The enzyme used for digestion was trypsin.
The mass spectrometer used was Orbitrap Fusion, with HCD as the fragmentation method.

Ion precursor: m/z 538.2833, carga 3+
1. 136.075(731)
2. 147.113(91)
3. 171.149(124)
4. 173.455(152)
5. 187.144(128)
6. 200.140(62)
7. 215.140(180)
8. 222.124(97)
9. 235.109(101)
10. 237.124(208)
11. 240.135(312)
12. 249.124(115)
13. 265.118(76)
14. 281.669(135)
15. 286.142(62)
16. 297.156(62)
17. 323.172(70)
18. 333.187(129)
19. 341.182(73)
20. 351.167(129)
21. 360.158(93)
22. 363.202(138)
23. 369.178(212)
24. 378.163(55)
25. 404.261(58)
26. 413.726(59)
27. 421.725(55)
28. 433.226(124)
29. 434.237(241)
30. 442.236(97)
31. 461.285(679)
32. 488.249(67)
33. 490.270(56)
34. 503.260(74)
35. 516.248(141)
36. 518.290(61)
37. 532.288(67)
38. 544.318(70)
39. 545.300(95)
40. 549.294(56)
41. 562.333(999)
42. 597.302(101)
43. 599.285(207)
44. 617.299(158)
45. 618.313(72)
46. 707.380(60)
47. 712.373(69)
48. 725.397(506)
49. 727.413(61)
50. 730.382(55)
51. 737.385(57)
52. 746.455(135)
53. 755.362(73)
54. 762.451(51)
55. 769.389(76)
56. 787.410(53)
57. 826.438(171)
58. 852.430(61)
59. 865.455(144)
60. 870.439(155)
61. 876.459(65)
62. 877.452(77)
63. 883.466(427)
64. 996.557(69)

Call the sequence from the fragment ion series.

Precursor m/z 538.2833, charge 3+, neutral mass 1611.828 Da.

Reading from the C-terminal end, the y series starts at water plus a proton (19.018):
y1 147.113: +128.095 = K
y3 404.261: +257.148 = a gap, perhaps E + K, or R + T
y4 461.285: +57.024 = G
y5 562.333: +101.048 = T
y6 725.397: +163.064 = Y
y7 826.438: +101.041 = T
y8 883.466: +57.028 = G
y9 996.557: +113.091 = L/I
Interval from the last y ion to the full peptide (MH+): 616.28 = an unresolved gap

Starting from a proton (1.007), the b series reads from the N-terminus:
b 240.135: +239.128 = an unresolved gap
b 369.178: +129.043 = E
b 516.248: +147.070 = F
b 617.299: +101.051 = T
b 730.382: +113.083 = L/I
b 787.410: +57.028 = G

Sequence with mass gaps: (239.128 Da)EFTLGTYTG(257.148 Da)K. Any L could be I.

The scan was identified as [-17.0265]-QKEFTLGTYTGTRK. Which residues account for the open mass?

239.128 = [-17.0265]-QK (calculated 239.127)
257.148 = TR (calculated 257.149)
Peptide mass: 1611.826 Da (calculated).

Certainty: 99%
Peak labels:
147.113 y1
404.261 y3
461.285 y4
562.333 y5
281.669 y5++
725.397 y6
363.202 y6++
826.438 y7
413.726 y7++
883.466 y8
442.236 y8++
996.557 y9
240.135 b2
369.178 b3
516.248 b4
617.299 b5
730.382 b6
787.410 b7
544.318 y5-H2O
545.300 y5-NH3
707.380 y6-H2O
865.455 y8-H2O
433.226 y8-H2O++
490.270 y9-NH3++
222.124 b2-H2O
351.167 b3-H2O
599.285 b5-H2O
712.373 b6-H2O
769.389 b7-H2O
870.439 b8-H2O
341.182 a3
488.249 a4
187.144 int. TL-CO
215.140 int. TL
237.124 int. TY-CO
249.124 int. FT
265.118 int. TY
136.075 Imm-Y